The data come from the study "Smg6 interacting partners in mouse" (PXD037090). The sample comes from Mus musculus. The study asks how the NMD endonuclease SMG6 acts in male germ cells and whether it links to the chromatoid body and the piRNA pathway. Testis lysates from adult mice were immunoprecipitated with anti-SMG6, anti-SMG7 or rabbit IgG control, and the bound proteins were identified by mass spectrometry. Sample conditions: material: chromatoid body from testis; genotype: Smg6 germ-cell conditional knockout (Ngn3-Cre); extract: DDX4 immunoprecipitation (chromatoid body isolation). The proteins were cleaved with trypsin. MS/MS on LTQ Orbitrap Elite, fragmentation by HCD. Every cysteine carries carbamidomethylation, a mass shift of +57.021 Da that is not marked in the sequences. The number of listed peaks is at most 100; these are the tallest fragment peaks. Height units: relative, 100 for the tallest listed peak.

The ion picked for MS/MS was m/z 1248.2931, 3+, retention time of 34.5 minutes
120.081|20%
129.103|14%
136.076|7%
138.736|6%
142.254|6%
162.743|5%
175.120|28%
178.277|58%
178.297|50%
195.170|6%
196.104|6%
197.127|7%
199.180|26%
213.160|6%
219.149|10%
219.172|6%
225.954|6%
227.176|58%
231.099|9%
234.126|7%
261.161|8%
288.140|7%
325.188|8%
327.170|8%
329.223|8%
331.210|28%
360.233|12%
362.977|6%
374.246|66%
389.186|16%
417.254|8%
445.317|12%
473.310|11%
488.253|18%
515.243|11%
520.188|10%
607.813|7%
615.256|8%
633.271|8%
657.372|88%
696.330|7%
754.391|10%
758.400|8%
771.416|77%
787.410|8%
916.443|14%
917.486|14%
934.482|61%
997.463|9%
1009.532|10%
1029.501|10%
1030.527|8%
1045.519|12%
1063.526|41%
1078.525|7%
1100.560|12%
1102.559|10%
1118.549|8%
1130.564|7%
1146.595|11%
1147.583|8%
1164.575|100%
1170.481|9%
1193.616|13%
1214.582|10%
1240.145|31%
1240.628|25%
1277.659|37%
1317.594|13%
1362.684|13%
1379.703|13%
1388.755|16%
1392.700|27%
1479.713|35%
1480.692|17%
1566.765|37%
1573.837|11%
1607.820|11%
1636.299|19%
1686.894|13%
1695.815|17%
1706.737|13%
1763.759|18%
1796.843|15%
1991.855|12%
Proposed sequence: ILFVGPCESGKTVLANFLTESSDITEYNPTQGVR
Probability correct: 0.99
Not ruled out: none in contention
Mods: only the fixed ones | Precursor error: +0.4 ppm | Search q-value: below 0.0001 | Protein match: Intraflagellar transport protein 22 homolog (Ift22, Q9DAI2) | Residues: 6-39 | Species: Mus musculus | Observed mass: 3741.857 Da | Order taken from the database: G5-C7, E8-V13, L14-N16, P29-Q31, G32-V33
Interpreted peaks: 175.120 is y1 +R, 331.210 is y3 +GV, 657.372 is y6 +PTQ, 771.416 is y7 +N, 934.482 is y8 +Y, 1063.526 is y9 +E, 1164.575 is y10 +T, 1277.659 is y11 +I, 1392.700 is y12 +D, 1479.713 is y13 +S, 1566.765 is y14 +S, 1695.815 is y15 +E, 1796.843 is y16 +T, 227.176 is b2 +IL, 374.246 is b3 +F, 473.310 is b4 +V, 787.410 is b7 +GPC, 1388.755 is b13, 1686.894 is b16 +LAN, 917.486 is b17 2+ +F, 754.391 is y7-NH3, 1045.519 is y9-H2O, 199.180 is a2, 445.317 is a4, 213.160 is int VL, 231.099 is int TE, 261.161 is int LF, 327.170 is int PTQ, 360.233 is int LFV, 417.254 is int LFVG, 120.081 is F immonium, 136.076 is Y immonium